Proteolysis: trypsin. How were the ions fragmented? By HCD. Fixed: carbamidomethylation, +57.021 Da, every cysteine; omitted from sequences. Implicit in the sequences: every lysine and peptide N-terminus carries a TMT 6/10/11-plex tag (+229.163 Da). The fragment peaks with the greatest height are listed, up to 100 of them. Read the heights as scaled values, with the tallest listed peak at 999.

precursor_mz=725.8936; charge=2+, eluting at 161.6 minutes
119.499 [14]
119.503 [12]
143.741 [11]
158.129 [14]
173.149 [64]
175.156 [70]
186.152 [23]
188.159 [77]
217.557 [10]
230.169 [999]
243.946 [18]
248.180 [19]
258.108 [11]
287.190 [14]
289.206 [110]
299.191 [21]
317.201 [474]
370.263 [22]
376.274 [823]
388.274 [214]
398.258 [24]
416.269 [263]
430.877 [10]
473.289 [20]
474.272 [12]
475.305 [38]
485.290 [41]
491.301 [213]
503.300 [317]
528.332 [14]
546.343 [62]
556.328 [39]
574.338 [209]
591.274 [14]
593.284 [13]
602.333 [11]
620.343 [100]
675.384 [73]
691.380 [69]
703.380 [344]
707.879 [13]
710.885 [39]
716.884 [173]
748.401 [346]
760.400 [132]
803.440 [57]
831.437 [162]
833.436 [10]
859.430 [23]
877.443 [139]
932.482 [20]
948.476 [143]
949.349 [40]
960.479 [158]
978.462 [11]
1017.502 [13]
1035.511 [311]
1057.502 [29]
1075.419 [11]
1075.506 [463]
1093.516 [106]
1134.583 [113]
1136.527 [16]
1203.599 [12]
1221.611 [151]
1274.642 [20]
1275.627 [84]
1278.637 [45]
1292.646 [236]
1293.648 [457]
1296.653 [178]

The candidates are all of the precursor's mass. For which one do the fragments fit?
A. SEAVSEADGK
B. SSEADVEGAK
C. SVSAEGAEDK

The peptide is SVSAEGAEDK (C). How many b and y ions match? 6 for A, 4 for B and 18 for C.

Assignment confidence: 99%
What each peak is: 230.169 is whole tag, 258.108 is int(AEG), 289.206 is a1, 317.201 is b1, 376.274 is y1, 388.274 is a2, 398.258 is b2-H2O, 416.269 is b2, 473.289 is y2-H2O, 474.272 is y2-NH3, 475.305 is a3, 485.290 is b3-H2O, 491.301 is y2, 503.300 is b3, 546.343 is a4, 556.328 is b4-H2O, 574.338 is b4, 602.333 is y3-H2O, 620.343 is y3, 675.384 is a5, 691.380 is y4, 703.380 is b5, 716.884 is parent-H2O++, 748.401 is y5, 760.400 is b6, 803.440 is a7, 831.437 is b7, 859.430 is y6-H2O, 877.443 is y6, 932.482 is a8, 948.476 is y7, 960.479 is b8, 1017.502 is y8-H2O, 1035.511 is y8, 1057.502 is b9-H2O, 1075.506 is b9, 1134.583 is y9